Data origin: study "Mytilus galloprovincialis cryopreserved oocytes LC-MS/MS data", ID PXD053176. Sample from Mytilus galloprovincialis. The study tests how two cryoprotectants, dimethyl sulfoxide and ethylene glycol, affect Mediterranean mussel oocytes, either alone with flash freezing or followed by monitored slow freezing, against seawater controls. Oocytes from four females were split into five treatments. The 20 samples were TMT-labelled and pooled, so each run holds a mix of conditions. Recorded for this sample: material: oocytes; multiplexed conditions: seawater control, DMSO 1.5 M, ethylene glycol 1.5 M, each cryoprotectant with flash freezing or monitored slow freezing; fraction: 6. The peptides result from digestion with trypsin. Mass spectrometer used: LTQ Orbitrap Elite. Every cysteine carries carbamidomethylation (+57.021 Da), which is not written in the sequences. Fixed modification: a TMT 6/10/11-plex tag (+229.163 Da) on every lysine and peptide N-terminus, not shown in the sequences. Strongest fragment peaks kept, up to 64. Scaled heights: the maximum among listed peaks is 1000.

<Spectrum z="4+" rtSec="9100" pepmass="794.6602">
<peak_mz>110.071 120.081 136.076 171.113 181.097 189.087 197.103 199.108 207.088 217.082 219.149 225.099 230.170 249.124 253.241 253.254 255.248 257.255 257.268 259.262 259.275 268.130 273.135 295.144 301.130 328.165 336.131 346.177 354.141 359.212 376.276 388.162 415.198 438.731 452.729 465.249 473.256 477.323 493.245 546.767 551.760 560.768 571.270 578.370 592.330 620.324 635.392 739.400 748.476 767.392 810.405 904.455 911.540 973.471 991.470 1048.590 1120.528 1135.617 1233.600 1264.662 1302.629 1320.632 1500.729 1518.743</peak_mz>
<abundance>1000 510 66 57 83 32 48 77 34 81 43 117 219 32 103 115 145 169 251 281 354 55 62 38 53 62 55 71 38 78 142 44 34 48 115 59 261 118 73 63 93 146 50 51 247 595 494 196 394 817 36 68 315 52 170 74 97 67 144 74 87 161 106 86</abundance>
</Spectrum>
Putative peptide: ENFFHSEISPTFFVESHYIGTTK
Estimated confidence: 0.99
Alternative assignments: none close
Calculated monoisotopic mass: 3174.6068 Da | Precursor error: +1.5 ppm | Cleavages seen: 17 of 22 | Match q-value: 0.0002 | Protein: Vitellogenin (MGAL_10B083961, A0A8B6F3S5) | Species: Mytilus galloprovincialis | Measured neutral mass: 3174.612 Da
Peak annotations: immonium H 110.071 | b4 767.392 | b3 620.324 | immonium F 120.081 | y4 635.392 | y5 748.476 | y6 911.540 | b2 473.256 | a3 592.330 | cleaved tag 230.170 | a4 739.400 | b9 1320.632 | b7^2 560.768 | b8 1233.600 | y1 376.276 | y2 477.323 | int(HS) 225.099 | b5^2 452.729 | b11-H2O 1500.729 | b7 1120.528 | b7-H2O^2 551.760 | b9-H2O 1302.629 | b11 1518.743 | int(PT-H2O) 181.097 | int(SE) 217.082 | b1 359.212 | int(PT) 199.108 | y7 1048.590 | y9 1264.662 | int(PTFF) 493.245 | int(PTF) 346.177 | b5 904.455 | immonium Y 136.076 | int(HY-CO) 273.135 | int(PTF-H2O) 328.165 | int(IG) 171.113 | int(HSE-H2O) 336.131 | int(HY) 301.130 | b6-H2O 973.471 | y3 578.370 | int(HS-CO) 197.103 | int(SHY) 388.162 | int(HSE) 354.141 | int(FF) 295.144 | int(HS-H2O) 207.088 | int(SE-CO) 189.087 | int(TF) 249.124